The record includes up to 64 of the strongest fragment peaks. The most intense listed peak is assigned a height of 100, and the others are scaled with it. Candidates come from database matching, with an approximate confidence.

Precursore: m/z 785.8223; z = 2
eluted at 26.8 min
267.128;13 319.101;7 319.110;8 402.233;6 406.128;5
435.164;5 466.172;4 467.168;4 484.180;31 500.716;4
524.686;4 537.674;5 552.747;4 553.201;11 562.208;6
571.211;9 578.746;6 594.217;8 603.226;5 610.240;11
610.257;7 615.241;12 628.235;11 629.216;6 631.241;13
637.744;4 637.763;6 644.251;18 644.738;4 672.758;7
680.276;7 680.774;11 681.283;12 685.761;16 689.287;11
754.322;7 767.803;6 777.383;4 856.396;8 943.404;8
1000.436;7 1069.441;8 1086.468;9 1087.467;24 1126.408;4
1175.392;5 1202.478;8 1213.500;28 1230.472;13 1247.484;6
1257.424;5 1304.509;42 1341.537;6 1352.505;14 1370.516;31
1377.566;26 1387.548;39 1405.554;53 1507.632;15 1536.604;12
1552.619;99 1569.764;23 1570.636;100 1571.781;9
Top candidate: TVLMNHC[+57.0215]SGSC[+57.0215]GTF
ID confidence: 99%
Modifications: carbamidomethylation on C7 and carbamidomethylation on C11
Error: -4.7 ppm
Cleavages seen: 9 of 13
Protein's organism: Homo sapiens
Termini: one end was not made by the enzyme
Peaks accounted for: [(1570.636, "parent"), (1405.554, "b(13)"), (1304.509, "b(12)"), (1387.548, "b(13)-H2O"), (1370.516, "y(12)"), (484.180, "y(4)"), (1377.566, "a(13)"), (1087.467, "b(10)"), (644.251, "b(12)-NH3++"), (685.761, "y(12)++"), (1352.505, "y(12)-H2O"), (1230.472, "b(11)-NH3"), (267.128, "y(2)"), (615.241, "b(11)-H2O++"), (553.201, "y(5)-H2O"), (628.235, "y(6)"), (571.211, "y(5)"), (943.404, "b(8)"), (1069.441, "b(10)-H2O"), (1000.436, "b(9)"), (629.216, "y(11)++"), (1247.484, "b(11)"), (1257.424, "y(11)"), (466.172, "y(4)-H2O"), (500.716, "b(9)++"), (1126.408, "y(10)")]

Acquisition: Digest: trypsin.